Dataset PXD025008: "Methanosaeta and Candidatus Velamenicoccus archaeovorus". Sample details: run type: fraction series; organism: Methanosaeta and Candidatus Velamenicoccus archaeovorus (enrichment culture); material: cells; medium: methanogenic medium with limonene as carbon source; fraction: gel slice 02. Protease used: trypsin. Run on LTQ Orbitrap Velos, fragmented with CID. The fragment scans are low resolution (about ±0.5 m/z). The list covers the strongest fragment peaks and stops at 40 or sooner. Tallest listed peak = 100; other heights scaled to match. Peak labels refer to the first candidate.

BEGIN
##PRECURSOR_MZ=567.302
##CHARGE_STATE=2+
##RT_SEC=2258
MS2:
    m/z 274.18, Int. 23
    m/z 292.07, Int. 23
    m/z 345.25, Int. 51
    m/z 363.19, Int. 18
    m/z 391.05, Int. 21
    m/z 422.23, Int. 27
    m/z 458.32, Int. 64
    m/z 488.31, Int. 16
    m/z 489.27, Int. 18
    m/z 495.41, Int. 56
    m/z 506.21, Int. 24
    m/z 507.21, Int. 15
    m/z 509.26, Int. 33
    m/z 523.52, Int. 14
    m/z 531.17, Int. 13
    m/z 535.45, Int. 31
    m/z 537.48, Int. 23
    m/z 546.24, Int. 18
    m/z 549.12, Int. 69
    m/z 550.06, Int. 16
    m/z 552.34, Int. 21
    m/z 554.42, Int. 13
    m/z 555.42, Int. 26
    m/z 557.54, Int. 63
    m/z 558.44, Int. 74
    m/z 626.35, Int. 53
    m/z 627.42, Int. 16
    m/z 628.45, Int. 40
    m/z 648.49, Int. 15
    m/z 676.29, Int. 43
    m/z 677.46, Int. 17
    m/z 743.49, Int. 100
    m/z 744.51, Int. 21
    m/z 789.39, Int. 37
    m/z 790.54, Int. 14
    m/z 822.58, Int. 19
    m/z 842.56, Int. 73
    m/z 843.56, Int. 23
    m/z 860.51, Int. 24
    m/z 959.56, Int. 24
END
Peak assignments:
274.18 y2
292.07 b3
345.25 y3
363.19 a4
391.05 b4
458.32 y4
495.41 y9++
506.21 b5
557.54 y5
558.44 p-H2O++
628.45 y6
676.29 b7
677.46 b7 isotope
743.49 y7
744.51 y7 isotope
789.39 b8
790.54 b8 isotope
842.56 y8
843.56 y8 isotope
860.51 b9
959.56 b10
Rank 1: SGM(ox)VDAVLAVR
Probability: 99%
Molecular formula: C47H84N14O16S; Monoisotopic mass: 1132.5910 Da; Matched intensity: 65%; Measured neutral mass: 1132.589 Da; Order taken from the database: S1-G2